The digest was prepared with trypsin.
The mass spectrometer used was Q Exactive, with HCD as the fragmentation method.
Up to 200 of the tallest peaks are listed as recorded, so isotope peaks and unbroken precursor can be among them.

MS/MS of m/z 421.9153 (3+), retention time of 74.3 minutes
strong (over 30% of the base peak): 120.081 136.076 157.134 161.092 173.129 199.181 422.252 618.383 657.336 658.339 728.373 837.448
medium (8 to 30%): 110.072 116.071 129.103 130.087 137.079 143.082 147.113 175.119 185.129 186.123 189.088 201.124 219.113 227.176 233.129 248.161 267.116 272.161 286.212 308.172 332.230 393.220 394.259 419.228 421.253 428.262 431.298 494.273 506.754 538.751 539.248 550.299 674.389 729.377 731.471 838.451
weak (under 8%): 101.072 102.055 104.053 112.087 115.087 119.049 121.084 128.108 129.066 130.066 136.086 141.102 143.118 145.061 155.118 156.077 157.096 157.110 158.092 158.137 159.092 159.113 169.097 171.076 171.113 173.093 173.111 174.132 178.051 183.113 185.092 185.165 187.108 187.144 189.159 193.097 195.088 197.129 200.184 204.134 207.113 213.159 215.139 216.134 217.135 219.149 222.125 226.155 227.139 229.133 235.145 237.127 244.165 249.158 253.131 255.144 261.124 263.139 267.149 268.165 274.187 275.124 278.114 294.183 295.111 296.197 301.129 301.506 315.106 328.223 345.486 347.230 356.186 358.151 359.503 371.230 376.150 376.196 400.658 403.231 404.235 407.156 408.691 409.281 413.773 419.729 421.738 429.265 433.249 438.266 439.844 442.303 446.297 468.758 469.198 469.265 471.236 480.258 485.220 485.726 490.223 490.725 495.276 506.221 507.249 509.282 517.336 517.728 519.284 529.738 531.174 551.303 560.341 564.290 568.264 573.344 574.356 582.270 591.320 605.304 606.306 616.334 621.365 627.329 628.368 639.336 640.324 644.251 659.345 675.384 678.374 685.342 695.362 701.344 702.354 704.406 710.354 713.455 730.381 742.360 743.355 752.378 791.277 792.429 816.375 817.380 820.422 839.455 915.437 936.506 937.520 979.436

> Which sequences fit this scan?
LLTVYNEVK[Carbamidomethyl]K
Certainty: 90%
Other candidates: none in contention

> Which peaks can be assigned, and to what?
imm(E) (102.055) | y1-H2O (129.103) | y1-NH3 (130.087) | imm(Y) (136.076) | imm(Y) iso1 (137.079) | y1 (147.113) | a2 (199.181) | a2 iso1 (200.184) | b2 (227.176) | y4-NH3++ (272.161) | b3 (328.223) | y2 (332.230) | internal-YNE (407.156) | b4-H2O (409.281) | y6++ (419.228) | y6++ iso1 (419.729) | y3 (431.298) | y7++ (468.758) | internal-VYNE (506.221) | y8++ (519.284) | y4 (560.341) | y5 (674.389) | b6 (704.406) | y6-NH3 (820.422) | y6 (837.448) | y6 iso1 (838.451) | y6 iso2 (839.455) | y7 (936.506)

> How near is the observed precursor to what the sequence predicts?
Calculated m/z: 421.9151; error: +0.5 ppm.